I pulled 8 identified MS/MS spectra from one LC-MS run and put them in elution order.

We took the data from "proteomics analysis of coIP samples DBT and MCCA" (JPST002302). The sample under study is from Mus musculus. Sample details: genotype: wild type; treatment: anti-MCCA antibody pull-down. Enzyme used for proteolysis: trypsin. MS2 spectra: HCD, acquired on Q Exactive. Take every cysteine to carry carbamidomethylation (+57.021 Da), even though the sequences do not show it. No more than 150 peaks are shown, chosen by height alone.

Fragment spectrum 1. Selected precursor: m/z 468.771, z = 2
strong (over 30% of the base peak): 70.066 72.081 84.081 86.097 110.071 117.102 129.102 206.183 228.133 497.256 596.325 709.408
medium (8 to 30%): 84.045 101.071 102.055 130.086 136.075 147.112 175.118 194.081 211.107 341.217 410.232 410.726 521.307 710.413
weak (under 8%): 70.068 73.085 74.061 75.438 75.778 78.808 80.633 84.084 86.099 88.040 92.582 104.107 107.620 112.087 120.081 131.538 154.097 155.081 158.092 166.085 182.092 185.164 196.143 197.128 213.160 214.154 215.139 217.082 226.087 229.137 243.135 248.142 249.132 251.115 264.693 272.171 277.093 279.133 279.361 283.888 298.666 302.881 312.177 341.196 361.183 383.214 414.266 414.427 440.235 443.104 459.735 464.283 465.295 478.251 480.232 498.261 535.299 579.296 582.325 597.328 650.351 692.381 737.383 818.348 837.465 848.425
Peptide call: VQLVGGAHR
Confidence: secure
Bonds covered: 8 of 8
Organism: Mus musculus
Fragment assignments:
- immonium V, 72.081
- immonium V isotope, 73.085
- immonium Q-17, 84.045
- immonium L/I, 86.097
- immonium Q, 101.071
- immonium H, 110.071
- immonium R-17, 112.087
- y1-17, 158.092
- y1, 175.118
- int. LV-28, 185.164
- b2-17, 211.107
- int. LV, 213.160
- b2, 228.133
- b2 isotope, 229.137
- y5(2+), 249.132
- y6(2+), 298.666
- y2, 312.177
- b3, 341.217
- y3, 383.214
- y8-17(2+), 410.726
- y4, 440.235
- y5-17, 480.232
- y5, 497.256
- y5 isotope, 498.261
- y6-17, 579.296
- y6, 596.325
- y6 isotope, 597.328
- y7-17, 692.381
- y7, 709.408
- y7 isotope, 710.413
- y8, 837.465

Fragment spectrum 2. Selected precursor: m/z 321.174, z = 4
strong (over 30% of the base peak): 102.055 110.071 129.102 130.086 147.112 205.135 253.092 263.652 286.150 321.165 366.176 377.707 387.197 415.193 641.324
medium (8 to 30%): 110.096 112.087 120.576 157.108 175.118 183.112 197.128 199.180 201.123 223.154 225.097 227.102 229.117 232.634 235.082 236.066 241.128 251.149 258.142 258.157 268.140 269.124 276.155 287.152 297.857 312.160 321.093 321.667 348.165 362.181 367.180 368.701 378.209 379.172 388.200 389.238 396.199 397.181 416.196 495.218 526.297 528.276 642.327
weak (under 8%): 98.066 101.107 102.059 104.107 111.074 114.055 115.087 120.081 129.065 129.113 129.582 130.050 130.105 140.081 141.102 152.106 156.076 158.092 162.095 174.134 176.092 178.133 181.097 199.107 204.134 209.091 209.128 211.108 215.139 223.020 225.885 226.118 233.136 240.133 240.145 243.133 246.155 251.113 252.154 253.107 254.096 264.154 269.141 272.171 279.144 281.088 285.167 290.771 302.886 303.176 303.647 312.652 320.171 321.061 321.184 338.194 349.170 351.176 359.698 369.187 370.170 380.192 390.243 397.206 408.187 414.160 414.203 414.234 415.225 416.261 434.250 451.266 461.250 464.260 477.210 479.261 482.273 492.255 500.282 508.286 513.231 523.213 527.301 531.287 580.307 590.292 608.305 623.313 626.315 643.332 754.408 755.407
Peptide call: REELLDHLEK
Confidence: secure
Bonds covered: 8 of 9
Organism: Mus musculus
Fragment assignments:
- immonium K, 101.107
- immonium E, 102.055
- immonium H, 110.071
- immonium H isotope, 111.074
- immonium R-17, 112.087
- y1-18, 129.102
- a1, 129.113
- y1-17, 130.086
- y1, 147.112
- int. LD-28, 201.123
- int. EL-28, 215.139
- int. HL-28, 223.154
- int. DH-28, 225.097
- int. LD, 229.117
- int. EL, 243.133
- int. HL, 251.149
- int. HL isotope, 252.154
- int. DH, 253.092
- int. DH isotope, 254.096
- y2-18, 258.142
- a2, 258.157
- y4(2+), 263.652
- y4(2+) isotope, 264.154
- b2-18, 268.140
- b2-17, 269.124
- b2-18 isotope, 269.141
- y2, 276.155
- b2, 286.150
- b2 isotope, 287.152
- y5-18(2+), 312.160
- y5-17(2+), 312.652
- int. HLE-18, 362.181
- int. LDH, 366.176
- int. LDH isotope, 367.180
- y6-18(2+), 368.701
- y6(2+), 377.707
- y6(2+) isotope, 378.209
- int. HLE, 380.192
- a3, 387.197
- a3 isotope, 388.200
- y3, 389.238
- y3 isotope, 390.243
- b3-18, 397.181
- b3, 415.193
- b3 isotope, 416.196
- y7(2+), 434.250
- int. LLDH, 479.261
- int. DHLE, 495.218
- a4, 500.282
- y4-18, 508.286
- y4, 526.297
- y4 isotope, 527.301
- b4, 528.276
- y5-18, 623.313
- y5, 641.324
- y5 isotope, 642.327
- y5 2nd isotope, 643.332
- y6, 754.408
- y6 isotope, 755.407

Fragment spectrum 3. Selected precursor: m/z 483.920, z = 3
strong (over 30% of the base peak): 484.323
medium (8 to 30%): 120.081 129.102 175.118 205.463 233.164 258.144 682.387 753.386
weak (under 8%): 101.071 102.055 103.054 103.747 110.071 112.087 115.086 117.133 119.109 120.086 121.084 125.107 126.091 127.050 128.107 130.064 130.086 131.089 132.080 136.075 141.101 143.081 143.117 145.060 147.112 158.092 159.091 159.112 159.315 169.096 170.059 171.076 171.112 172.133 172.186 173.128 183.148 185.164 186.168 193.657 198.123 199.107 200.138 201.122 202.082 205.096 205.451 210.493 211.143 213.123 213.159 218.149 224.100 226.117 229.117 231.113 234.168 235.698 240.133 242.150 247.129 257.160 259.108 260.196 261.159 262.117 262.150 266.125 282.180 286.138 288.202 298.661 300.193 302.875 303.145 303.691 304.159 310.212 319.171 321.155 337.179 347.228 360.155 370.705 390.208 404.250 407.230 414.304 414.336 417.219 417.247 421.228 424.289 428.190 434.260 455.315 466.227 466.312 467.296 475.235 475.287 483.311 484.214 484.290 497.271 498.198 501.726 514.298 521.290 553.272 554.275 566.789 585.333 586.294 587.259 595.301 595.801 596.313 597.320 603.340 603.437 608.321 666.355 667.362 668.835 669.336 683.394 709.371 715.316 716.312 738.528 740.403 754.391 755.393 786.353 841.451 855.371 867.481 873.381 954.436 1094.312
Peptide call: LFGGSFTHQASVAK
Confidence: secure
Bonds covered: 11 of 13
Fragment assignments:
- immonium Q, 101.071
- immonium H, 110.071
- immonium F, 120.081
- immonium F isotope, 121.084
- y1-18, 129.102
- y1-17, 130.086
- y1-17 isotope, 131.089
- y1, 147.112
- y3(2+), 159.112
- y2-18, 200.138
- y2-17, 201.122
- int. GGS, 202.082
- y2, 218.149
- a2, 233.164
- a2 isotope, 234.168
- int. ASV-18, 240.133
- int. ASV, 258.144
- b2, 261.159
- int. FGG, 262.117
- y3-17, 300.193
- y7(2+), 370.705
- y4, 404.250
- y8(2+), 421.228
- y5, 475.287
- y11(2+), 566.789
- y6-18, 585.333
- y12-18(2+), 586.294
- y12(2+), 595.301
- y12(2+) isotope, 595.801
- y6, 603.340
- y13(2+), 668.835
- y13(2+) isotope, 669.336
- y7, 740.403
- y8, 841.451

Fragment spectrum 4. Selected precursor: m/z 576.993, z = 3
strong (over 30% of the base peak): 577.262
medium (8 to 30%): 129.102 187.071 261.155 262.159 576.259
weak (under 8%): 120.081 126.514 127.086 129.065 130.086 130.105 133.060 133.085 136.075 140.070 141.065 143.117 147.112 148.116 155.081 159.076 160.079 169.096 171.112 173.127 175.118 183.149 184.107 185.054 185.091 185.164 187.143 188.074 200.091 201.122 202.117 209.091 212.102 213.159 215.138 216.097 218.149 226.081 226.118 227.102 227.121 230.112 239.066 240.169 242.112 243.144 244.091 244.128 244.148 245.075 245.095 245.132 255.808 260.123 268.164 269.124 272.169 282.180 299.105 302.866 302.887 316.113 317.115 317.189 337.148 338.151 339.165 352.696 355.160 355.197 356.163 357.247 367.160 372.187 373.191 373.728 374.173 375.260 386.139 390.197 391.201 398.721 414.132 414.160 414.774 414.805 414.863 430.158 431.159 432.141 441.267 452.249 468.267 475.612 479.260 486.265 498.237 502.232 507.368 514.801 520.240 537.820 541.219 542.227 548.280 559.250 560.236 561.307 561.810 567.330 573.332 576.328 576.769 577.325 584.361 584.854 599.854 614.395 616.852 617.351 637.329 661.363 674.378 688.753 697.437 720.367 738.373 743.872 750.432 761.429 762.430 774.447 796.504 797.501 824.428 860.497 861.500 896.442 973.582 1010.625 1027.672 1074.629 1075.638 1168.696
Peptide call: QTGPISATLVM[+15.9949]TRPIK
Confidence: probable
Bonds covered: 10 of 15
Organism: Mus musculus
Fragment assignments:
- y1-18, 129.102
- y1-17, 130.086
- y1-18 isotope, 130.105
- y1, 147.112
- y1 isotope, 148.116
- a2, 202.117
- b2-18, 212.102
- b2, 230.112
- b3-18, 269.124
- y3, 357.247
- b4-17, 367.160
- b5-18, 479.260
- y9(2+), 537.820
- y10(2+), 573.332
- y11-64(2+), 584.854
- y5, 614.395
- y11(2+), 616.852
- y11(2+) isotope, 617.351
- b7-18, 637.329
- y6-64, 697.437
- b8-18, 738.373
- y14(2+), 750.432
- y6, 761.429
- y6 isotope, 762.430
- y7-64, 796.504
- y7-64 isotope, 797.501
- y7, 860.497
- y7 isotope, 861.500
- y8, 973.582
- y9-64, 1010.625
- y9, 1074.629
- y11-64, 1168.696

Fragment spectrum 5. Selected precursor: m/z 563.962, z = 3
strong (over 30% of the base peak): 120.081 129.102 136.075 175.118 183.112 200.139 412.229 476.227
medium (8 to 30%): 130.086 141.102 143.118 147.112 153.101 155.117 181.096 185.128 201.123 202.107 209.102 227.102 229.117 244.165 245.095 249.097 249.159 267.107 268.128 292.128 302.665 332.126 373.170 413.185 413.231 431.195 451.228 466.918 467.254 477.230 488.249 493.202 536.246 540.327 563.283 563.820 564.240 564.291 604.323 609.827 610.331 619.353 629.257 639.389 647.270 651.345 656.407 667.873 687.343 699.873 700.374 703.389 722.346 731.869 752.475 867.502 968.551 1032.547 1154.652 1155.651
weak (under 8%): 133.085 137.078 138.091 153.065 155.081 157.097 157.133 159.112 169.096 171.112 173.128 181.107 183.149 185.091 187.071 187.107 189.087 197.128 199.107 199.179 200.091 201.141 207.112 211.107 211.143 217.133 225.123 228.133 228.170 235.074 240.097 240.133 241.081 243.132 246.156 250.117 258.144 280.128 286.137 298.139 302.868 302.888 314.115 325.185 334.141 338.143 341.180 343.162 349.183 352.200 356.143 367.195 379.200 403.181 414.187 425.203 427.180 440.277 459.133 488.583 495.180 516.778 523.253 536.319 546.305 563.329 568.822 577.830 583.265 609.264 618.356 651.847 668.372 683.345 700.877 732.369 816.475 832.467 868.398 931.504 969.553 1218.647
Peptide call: NLPM[+15.9949]SVTDIVKPGM[+15.9949]R
Confidence: secure
Bonds covered: 10 of 14
Organism: Mus musculus
Fragment assignments:
- y2-17(2+), 153.065
- y1, 175.118
- a2, 200.139
- a2 isotope, 201.141
- b2-17, 211.107
- b2, 228.133
- y5(2+), 302.665
- int. PM[+15.9949]S-18, 314.115
- b3, 325.185
- int. PM[+15.9949]S, 332.126
- int. M[+15.9949]SV, 334.141
- y6(2+), 352.200
- int. SVTD, 403.181
- y4-64, 412.229
- y4-64 isotope, 413.231
- int. PM[+15.9949]SV, 431.195
- y4, 476.227
- y4 isotope, 477.230
- y13(3+), 488.249
- y13(3+) isotope, 488.583
- y9(2+), 516.778
- y5-64, 540.327
- y11-64(2+), 577.830
- y5, 604.323
- y11(2+), 609.827
- y11(2+) isotope, 610.331
- y6-64, 639.389
- int. PM[+15.9949]SVTD, 647.270
- y12-64(2+), 651.345
- y12-64(2+) isotope, 651.847
- y12(2+), 683.345
- y13-64(2+), 699.873
- y13-64(2+) isotope, 700.374
- y13-64(2+) 2nd isotope, 700.877
- y6, 703.389
- y13(2+), 731.869
- y13(2+) isotope, 732.369
- y7-64, 752.475
- y7, 816.475
- y8-64, 867.502
- y8, 931.504
- y9-64, 968.551
- y9-64 isotope, 969.553
- y9, 1032.547
- y11-64, 1154.652
- y11-64 isotope, 1155.651
- y11, 1218.647

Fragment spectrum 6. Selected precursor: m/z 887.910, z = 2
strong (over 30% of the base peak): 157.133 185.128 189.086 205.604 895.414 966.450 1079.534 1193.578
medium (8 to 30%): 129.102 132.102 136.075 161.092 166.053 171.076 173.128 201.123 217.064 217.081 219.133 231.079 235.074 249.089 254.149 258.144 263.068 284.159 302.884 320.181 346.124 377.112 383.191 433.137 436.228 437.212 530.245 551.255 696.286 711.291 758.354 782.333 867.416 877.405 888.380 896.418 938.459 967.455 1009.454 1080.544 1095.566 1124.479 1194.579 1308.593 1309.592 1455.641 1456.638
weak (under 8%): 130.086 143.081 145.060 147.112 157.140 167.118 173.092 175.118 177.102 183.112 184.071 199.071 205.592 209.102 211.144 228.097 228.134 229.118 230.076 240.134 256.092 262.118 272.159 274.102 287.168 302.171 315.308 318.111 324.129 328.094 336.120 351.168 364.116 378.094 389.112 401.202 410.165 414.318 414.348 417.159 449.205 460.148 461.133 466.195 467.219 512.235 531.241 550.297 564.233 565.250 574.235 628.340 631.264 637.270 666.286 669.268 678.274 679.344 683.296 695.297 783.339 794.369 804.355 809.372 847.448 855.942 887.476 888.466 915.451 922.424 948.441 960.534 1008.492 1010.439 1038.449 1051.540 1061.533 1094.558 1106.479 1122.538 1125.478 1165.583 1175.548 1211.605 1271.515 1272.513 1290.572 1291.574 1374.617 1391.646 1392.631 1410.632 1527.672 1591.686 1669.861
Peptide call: AISEELDHALNDM[+15.9949]TSI
Confidence: secure
Bonds covered: 13 of 15
Organism: Mus musculus
Fragment assignments:
- y1, 132.102
- a2, 157.133
- int. TS-28, 161.092
- b2-18, 167.118
- int. TS-18, 171.076
- b2, 185.128
- int. TS, 189.086
- int. SE-18, 199.071
- y2-18, 201.123
- int. HA, 209.102
- int. SE, 217.081
- y2, 219.133
- int. LN, 228.134
- int. LD, 229.118
- int. ND, 230.076
- int. M[+15.9949]T-18, 231.079
- int. DM[+15.9949]-28, 235.074
- int. M[+15.9949]T, 249.089
- b3-18, 254.149
- int. DM[+15.9949], 263.068
- b3, 272.159
- y3-18, 302.171
- int. M[+15.9949]TS-18, 318.111
- y3, 320.181
- int. DHA, 324.129
- int. M[+15.9949]TS, 336.120
- int. SEE, 346.124
- int. DM[+15.9949]T, 364.116
- int. NDM[+15.9949], 377.112
- b4-18, 383.191
- b4, 401.202
- int. HALN, 436.228
- int. LDHA, 437.212
- y4-18, 449.205
- y4, 467.219
- b5-18, 512.235
- b5, 530.245
- y5-18, 564.233
- y6-18, 678.274
- y6, 696.286
- b7, 758.354
- y7, 809.372
- a8, 867.416
- b8-18, 877.405
- b8, 895.414
- b8 isotope, 896.418
- a9, 938.459
- b9-18, 948.441
- b9, 966.450
- b9 isotope, 967.455
- a10, 1051.540
- b10-18, 1061.533
- b10, 1079.534
- b10 isotope, 1080.544
- a11, 1165.583
- b11, 1193.578
- b11 isotope, 1194.579
- b12-17, 1291.574
- b12, 1308.593
- b12 isotope, 1309.592
- y12, 1374.617
- b13-64, 1391.646
- b13, 1455.641
- b13 isotope, 1456.638

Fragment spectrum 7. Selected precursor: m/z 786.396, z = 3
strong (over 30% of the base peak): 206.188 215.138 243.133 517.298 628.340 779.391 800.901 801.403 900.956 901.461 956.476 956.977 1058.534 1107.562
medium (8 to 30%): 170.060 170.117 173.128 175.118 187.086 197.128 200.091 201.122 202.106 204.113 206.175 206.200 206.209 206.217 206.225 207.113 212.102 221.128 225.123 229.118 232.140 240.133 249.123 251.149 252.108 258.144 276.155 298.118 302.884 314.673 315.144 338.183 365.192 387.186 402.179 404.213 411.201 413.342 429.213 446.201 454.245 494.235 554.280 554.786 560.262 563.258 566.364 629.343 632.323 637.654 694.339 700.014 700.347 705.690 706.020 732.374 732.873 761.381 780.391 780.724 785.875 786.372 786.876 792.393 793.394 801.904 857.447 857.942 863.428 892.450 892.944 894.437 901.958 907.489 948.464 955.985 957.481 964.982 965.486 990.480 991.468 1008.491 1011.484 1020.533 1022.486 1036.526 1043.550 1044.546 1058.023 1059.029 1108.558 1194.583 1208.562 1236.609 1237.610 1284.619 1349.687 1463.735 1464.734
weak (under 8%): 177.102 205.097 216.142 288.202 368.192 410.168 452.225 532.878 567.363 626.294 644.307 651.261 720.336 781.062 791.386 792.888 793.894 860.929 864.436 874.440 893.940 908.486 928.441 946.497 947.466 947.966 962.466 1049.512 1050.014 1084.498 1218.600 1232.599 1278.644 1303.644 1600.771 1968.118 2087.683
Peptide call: ELWQSIHNLEAEKFDLQEK
Confidence: secure
Bonds covered: 16 of 18
Organism: Mus musculus
Fragment assignments:
- int. SI-28, 173.128
- int. SI, 201.122
- a2, 215.138
- a2 isotope, 216.142
- b2-18, 225.123
- int. DL, 229.118
- b2, 243.133
- int. IH, 251.149
- int. HN, 252.108
- y2-18, 258.144
- y2, 276.155
- int. WQ, 315.144
- int. SIH, 338.183
- int. IHN, 365.192
- y3-17, 387.186
- int. WQS, 402.179
- y3, 404.213
- b3-18, 411.201
- b3, 429.213
- int. SIHN, 452.225
- y7(2+), 454.245
- int. HNLE, 494.235
- y4, 517.298
- y9(2+), 554.280
- y9(2+) isotope, 554.786
- b5-18, 626.294
- y5, 632.323
- b5, 644.307
- y17(3+), 705.690
- y17(3+) isotope, 706.020
- y12(2+), 732.374
- y12(2+) isotope, 732.873
- y6-18, 761.381
- y6, 779.391
- y6 isotope, 780.391
- y13-17(2+), 792.393
- y13-17(2+) isotope, 792.888
- y13-17(2+) 2nd isotope, 793.394
- y13-17(2+) 3rd isotope, 793.894
- y13(2+), 800.901
- y13(2+) isotope, 801.403
- y13(2+) 2nd isotope, 801.904
- y14(2+), 857.447
- y14(2+) isotope, 857.942
- b14(2+), 863.428
- y15-17(2+), 892.450
- y15-17(2+) isotope, 892.944
- b7, 894.437
- y15(2+), 900.956
- y15(2+) isotope, 901.461
- y15(2+) 2nd isotope, 901.958
- y7, 907.489
- y7 isotope, 908.486
- y16-18(2+), 955.985
- y16-17(2+), 956.476
- y16-17(2+) isotope, 956.977
- y16-17(2+) 2nd isotope, 957.481
- y16(2+), 964.982
- y16(2+) isotope, 965.486
- b8-18, 990.480
- b8-17, 991.468
- b8, 1008.491
- y8, 1036.526
- y17-17(2+), 1049.512
- y17-17(2+) isotope, 1050.014
- y17(2+), 1058.023
- y9, 1107.562
- y9 isotope, 1108.558
- y10-18, 1218.600
- b10-18, 1232.599
- y10, 1236.609
- y10 isotope, 1237.610
- b11-18, 1303.644
- y11, 1349.687
- y12, 1463.735
- y12 isotope, 1464.734
- y13, 1600.771

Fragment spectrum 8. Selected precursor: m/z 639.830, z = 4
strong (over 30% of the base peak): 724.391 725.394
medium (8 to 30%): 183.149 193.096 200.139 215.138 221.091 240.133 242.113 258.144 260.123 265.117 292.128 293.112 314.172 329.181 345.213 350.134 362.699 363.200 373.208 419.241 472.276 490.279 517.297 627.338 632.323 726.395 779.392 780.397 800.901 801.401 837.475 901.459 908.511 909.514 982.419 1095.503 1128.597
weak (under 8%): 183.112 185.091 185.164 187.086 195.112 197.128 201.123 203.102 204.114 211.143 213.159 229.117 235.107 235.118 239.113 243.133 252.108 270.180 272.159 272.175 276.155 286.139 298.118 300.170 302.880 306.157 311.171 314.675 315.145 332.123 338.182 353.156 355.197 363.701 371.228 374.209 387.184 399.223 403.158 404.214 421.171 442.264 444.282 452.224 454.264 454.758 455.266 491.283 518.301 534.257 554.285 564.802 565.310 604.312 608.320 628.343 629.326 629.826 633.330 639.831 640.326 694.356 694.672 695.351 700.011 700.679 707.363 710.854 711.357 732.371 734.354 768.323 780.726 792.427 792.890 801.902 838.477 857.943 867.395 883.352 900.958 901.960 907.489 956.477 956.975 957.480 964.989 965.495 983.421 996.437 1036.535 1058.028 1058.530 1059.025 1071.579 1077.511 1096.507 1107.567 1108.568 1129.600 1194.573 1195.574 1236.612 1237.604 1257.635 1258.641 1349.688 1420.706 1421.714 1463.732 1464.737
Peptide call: AKELWQSIHNLEAEKFDLQEK
Confidence: secure
Bonds covered: 17 of 20
Organism: Mus musculus
Fragment assignments:
- b2-17, 183.112
- b2, 200.139
- y2-18, 258.144
- y2, 276.155
- b3-18, 311.171
- int. LEA, 314.172
- b3, 329.181
- int. SIH, 338.182
- int. KEL, 371.228
- y3-17, 387.184
- y3, 404.214
- b4, 442.264
- int. SIHN, 452.224
- y4, 517.297
- y4 isotope, 518.301
- y9(2+), 554.285
- b10(2+), 604.312
- y5, 632.323
- y5 isotope, 633.330
- parent(4+), 639.831
- y12(2+), 732.371
- y6, 779.392
- y6 isotope, 780.397
- y13(2+), 800.901
- y13(2+) isotope, 801.401
- y13(2+) 2nd isotope, 801.902
- y15(2+), 900.958
- y15(2+) isotope, 901.459
- y15(2+) 2nd isotope, 901.960
- y7, 907.489
- y16-17(2+), 956.477
- y16-17(2+) isotope, 956.975
- y16-17(2+) 2nd isotope, 957.480
- y16(2+), 964.989
- y16(2+) isotope, 965.495
- y8, 1036.535
- y17(2+), 1058.028
- y17(2+) isotope, 1058.530
- y17(2+) 2nd isotope, 1059.025
- y9, 1107.567
- y9 isotope, 1108.568
- y10, 1236.612
- y11, 1349.688
- y12, 1463.732
- y12 isotope, 1464.737
Probably co-isolated: TTGIVLDSGDGVTHNVPIYEGYALPHAIMR (5+), giving b2 203.102, b3 260.123, y2 306.157, b4 373.208, y3 419.241, b5 472.276, y4 490.279, y5 627.338, y6 724.391, y7 837.475, y8 908.511, y9 1071.579, y10 1128.597, y11 1257.635, y12 1420.706